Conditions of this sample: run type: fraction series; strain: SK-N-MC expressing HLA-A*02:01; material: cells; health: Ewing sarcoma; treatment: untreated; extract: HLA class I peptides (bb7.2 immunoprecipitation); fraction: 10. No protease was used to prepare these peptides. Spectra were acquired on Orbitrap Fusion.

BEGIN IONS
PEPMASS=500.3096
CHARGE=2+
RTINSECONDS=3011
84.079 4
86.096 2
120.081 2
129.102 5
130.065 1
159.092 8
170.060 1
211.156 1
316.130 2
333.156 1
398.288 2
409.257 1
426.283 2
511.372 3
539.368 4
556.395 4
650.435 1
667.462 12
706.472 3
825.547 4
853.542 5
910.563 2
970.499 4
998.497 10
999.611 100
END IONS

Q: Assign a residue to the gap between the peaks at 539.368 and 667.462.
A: Observed difference: 128.094. Matching residue: lysine (K). Residue mass: 128.095.

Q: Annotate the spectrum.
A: 333.16 [y3], 426.28 [b4], 539.37 [b5], 667.46 [b6], 853.54 [b7], 910.56 [b8], 409.26 [b4-NH3], 650.44 [b6-NH3], 398.29 [a4], 511.37 [a5], 825.55 [a7], 999.61 [p], 86.10 [imm L/I], 159.09 [imm W]

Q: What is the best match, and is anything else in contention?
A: RVAVIKWGA (0.99)

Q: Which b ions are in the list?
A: b4, b5, b6, b7 and b8.

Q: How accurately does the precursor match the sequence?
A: The m/z should be 500.3085 in theory, so the error is +2.1 ppm.

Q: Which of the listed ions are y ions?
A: y3.

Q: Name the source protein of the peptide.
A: Leptin receptor gene-related protein (LEPROT, O15243), residues 90 to 98.